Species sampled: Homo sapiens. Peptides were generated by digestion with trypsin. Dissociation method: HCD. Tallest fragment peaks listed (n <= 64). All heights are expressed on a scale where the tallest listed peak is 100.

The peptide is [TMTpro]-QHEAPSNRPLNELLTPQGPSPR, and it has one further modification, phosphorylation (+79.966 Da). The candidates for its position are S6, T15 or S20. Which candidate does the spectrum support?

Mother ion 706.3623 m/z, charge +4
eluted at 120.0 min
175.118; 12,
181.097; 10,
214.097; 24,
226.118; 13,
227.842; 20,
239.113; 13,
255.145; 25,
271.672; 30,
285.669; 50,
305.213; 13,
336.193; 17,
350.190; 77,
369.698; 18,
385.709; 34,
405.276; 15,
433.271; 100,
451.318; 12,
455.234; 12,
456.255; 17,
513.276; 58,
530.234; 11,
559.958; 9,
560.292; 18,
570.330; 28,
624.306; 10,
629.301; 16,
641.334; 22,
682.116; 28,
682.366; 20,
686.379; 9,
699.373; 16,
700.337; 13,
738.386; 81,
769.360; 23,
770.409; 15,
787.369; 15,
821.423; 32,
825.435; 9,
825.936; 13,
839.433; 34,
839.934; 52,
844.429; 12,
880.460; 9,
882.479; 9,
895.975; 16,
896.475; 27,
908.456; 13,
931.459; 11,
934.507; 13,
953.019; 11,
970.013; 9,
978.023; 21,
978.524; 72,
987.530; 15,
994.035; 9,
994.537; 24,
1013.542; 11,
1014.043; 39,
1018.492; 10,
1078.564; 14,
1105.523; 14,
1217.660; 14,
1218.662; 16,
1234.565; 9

The ion evidence from y5+ at 513.276, y6+ at 641.334 and y7+ at 738.386 matches a modified T15 and not a modification on S20. Checked against b12+++ at 559.958 and b13++ at 895.975: T15 fits, no fit for S6. So it is T15: [TMTpro]-QHEAPSNRPLNELLT[Phospho]PQGPSPR.

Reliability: confident, 99%
Matched peaks:
m/z 433.271: b1+
m/z 738.386: y7+
m/z 350.190: b3++
m/z 513.276: y5+
m/z 839.934: b12++ iso1
m/z 285.669: b2++
m/z 839.433: b12++
m/z 385.709: b4++
m/z 821.423: y8-H3PO4+
m/z 570.330: b2+
m/z 896.475: b13++ iso1
m/z 255.145: y2-NH3+
m/z 641.334: y6+
m/z 978.023: y18-H3PO4++
m/z 369.698: y7++
m/z 560.292: b12+++ iso1
m/z 456.255: y4+
m/z 629.301: y11-NH3++
m/z 895.975: b13++
m/z 699.373: b3+
m/z 405.276: a1+
m/z 770.409: b4+
m/z 305.213: whole tag
m/z 934.507: y9-H3PO4+
m/z 226.118: int(PQ)
m/z 175.118: y1+
m/z 455.234: int(PSNR)
m/z 1013.542: y19-H3PO4++
m/z 624.306: y6-NH3+
m/z 1018.492: y18-NH3++
m/z 994.035: b15-H3PO4++
m/z 559.958: b12+++